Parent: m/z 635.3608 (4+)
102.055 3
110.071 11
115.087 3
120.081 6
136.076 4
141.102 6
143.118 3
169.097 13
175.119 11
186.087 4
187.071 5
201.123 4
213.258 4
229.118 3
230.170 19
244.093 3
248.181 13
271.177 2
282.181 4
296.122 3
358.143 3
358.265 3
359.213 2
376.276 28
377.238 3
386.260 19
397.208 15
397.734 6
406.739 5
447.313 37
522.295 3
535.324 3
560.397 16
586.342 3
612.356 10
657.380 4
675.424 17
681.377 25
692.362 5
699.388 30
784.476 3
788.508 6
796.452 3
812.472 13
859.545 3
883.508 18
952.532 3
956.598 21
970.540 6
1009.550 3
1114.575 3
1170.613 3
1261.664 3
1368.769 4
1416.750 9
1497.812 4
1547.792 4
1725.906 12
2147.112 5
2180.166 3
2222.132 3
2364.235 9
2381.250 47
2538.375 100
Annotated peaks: 102.055 imm E, 186.087 int GAG, 230.170 tag ion, 244.093 int GEG, 282.181 int LPA, 358.265 a2, 376.276 y1, 386.260 b2, 397.208 int PALD, 447.313 y2, 560.397 y3, 612.356 b4, 675.424 y4, 681.377 b5-H2O, 699.388 b5, 784.476 a6, 788.508 y5, 812.472 b6, 859.545 y6, 883.508 b7, 952.532 b8-H2O, 956.598 y7, 970.540 b8, 1009.550 b9-H2O
Rank 1: [+229.1629]-GVPESLASGEGAGAGLPALDLAK[+229.1629]
Match confidence: very strong, 99%
Alternative assignments: none in contention
PTMs: a TMT 6/10/11-plex tag on the N-terminus and a TMT 6/10/11-plex tag on K23
Chemical formula: C106[13C]8H190N26[15N]2O36
Mass error: +1.4 ppm
Matched intensity: 48%
Bond coverage: 13 of 22
Protein's organism: Homo sapiens
Observed mass: 2537.414 Da
Order not fixed by the main ion series: G1-V2, P3-E4, G9-L16

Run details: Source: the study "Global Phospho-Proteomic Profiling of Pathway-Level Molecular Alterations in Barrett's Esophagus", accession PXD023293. Sample: Homo sapiens. Sample details: material: esophageal biopsy; multiplexed: Barrett's esophagus, paired adjacent normal and non-Barrett's control biopsies. The sample was digested using trypsin. Note that the instrument was Q Exactive HF-X. Peaks come from MaxQuant's processed lists, in which most multiply charged fragments are given as 1+.